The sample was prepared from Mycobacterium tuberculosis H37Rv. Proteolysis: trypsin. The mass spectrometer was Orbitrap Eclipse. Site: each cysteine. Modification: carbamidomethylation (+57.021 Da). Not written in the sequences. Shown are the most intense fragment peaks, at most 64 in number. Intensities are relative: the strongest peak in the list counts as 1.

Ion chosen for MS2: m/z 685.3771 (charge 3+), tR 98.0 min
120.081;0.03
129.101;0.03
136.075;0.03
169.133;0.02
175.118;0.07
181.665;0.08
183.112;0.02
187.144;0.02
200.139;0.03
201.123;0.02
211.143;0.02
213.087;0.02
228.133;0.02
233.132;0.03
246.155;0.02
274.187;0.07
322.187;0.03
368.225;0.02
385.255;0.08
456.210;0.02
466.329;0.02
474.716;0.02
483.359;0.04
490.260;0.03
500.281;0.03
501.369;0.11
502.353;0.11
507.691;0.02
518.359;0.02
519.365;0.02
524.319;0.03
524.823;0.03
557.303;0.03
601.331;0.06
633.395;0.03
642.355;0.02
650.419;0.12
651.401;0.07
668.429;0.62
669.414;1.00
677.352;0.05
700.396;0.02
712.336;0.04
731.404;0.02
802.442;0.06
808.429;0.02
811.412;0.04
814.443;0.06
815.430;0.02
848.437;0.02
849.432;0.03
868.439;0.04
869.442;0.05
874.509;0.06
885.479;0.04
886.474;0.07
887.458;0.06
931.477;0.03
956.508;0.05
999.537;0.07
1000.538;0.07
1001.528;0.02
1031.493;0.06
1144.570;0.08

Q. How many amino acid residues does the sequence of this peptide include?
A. Length: 19 residues.

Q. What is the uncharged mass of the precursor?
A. Neutral mass = 3 × (m/z − 1.00728) = 2053.109 Da.

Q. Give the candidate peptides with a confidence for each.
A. KVEAELESLVAANVTDPIR 99%

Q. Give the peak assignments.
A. 175.118 y(1), 211.143 b(2)-NH3, 368.225 y(3)-NH3, 385.255 y(3), 500.281 y(4), 601.331 y(5), 700.396 y(6), 814.443 y(7), 868.439 b(8)-H2O, 885.479 y(8), 956.508 y(9), 999.537 b(9), 1000.538 b(9) M+1

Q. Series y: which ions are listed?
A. y1, y3, y4, y5, y6, y7, y8 and y9.